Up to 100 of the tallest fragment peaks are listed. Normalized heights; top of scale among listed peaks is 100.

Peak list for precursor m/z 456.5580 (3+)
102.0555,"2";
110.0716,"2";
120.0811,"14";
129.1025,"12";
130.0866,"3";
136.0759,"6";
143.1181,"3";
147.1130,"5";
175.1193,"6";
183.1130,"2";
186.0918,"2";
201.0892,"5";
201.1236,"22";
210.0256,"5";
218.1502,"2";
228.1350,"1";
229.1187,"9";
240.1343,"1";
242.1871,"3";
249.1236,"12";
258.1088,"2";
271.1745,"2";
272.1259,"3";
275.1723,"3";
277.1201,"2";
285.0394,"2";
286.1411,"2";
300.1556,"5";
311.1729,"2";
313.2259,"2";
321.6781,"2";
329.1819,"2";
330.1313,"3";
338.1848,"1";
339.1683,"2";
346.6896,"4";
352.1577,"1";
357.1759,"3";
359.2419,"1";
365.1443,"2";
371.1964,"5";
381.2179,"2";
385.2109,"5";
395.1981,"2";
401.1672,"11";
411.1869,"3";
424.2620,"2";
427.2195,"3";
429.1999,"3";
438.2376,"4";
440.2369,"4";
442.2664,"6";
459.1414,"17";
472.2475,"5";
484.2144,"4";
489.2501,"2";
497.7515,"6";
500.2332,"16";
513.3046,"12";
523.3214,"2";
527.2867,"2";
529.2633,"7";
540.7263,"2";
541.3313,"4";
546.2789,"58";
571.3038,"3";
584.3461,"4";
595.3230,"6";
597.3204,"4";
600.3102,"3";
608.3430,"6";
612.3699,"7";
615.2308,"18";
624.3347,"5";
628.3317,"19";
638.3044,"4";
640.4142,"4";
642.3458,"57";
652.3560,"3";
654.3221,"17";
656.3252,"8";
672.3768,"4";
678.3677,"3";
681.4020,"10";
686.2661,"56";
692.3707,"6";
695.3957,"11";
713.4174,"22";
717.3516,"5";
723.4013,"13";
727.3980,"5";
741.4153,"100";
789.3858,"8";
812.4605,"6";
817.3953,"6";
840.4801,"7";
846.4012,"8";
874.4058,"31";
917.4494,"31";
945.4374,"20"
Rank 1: FEPDRDLGYGAK (0.99)
Elemental formula: C61H90N16O20 | Error: +0.3 ppm | Matched intensity: 19% | Bond coverage: 8 of 11 | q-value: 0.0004 | Protein: ENTH domain-containing protein (PPAR00522_LOCUS11128, A0A7S0UXI3) | Neutral mass: 1366.652 Da | Residues the ladder does not order: F1-E2, R5-D6, L7-G8
Identified fragments:
imm(E)	102.06
imm(F)	120.08
y1-H2O	129.10
y1-NH3	130.09
imm(Y)	136.08
y1	147.11
y2-NH3	201.12
y2	218.15
a2	249.12
y3	275.17
b2	277.12
y4	438.24
y8++	440.24
y9++	497.75
y10++	546.28
y6	608.34

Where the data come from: Sample species: Polytomella sp. SAG 198.80. Sample conditions: strain: SAG 198.80; material: cells; medium: HAP medium with acetate (1 gC/L); time: exponential growth phase. Digest: trypsin. The mass spectrometer used for acquisition was Q Exactive HF.